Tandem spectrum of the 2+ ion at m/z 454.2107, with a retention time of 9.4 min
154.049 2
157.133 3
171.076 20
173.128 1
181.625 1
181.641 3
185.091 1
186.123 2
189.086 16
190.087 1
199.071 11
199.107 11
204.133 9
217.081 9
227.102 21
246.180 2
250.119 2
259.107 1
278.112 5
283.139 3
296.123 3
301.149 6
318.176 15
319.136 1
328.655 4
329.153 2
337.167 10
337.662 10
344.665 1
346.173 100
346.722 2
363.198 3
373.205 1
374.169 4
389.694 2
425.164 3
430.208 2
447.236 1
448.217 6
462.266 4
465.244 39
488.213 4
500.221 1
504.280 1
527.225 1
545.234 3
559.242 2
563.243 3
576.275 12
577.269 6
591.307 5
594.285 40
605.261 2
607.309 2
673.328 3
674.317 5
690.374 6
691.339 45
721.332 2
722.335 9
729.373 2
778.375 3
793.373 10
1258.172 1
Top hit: ESPEFNGK
Confidence: 0.99
PTMs: none | Calculated monoisotopic mass: 906.4083 Da | Precursor error: -1.6 ppm | Cleavages seen: 6 of 7 | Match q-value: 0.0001 | Protein match: Cerevisin (PRB1, P09232) | Protein positions: 79-86 | Observed mass: 906.407 Da | Residues the ladder does not order: G7-K8
Ion assignments: 185.091 = int(SP), 186.123 = y2-H2O, 189.086 = a2, 199.071 = b2-H2O, 199.107 = int(PE-CO), 204.133 = y2, 217.081 = b2, 227.102 = int(PE), 296.123 = b3-H2O, 301.149 = y3-NH3, 318.176 = y3, 337.167 = y6-H2O^2+, 337.662 = y6-NH3^2+, 346.173 = y6^2+, 374.169 = int(PEF), 425.164 = b4-H2O, 447.236 = y4-H2O, 448.217 = y4-NH3, 465.244 = y4, 488.213 = int(PEFN), 545.234 = int(PEFNG), 576.275 = y5-H2O, 594.285 = y5, 673.328 = y6-H2O, 674.317 = y6-NH3, 691.339 = y6, 778.375 = y7

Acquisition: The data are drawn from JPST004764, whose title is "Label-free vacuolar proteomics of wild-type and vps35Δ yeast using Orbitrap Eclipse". Species: Saccharomyces cerevisiae. Experimental condition: strain: BY4741; material: isolated vacuoles; genotype: vps35 deletion; time: stationary phase. Cleavage enzyme: trypsin. Acquired on Orbitrap Eclipse with HCD.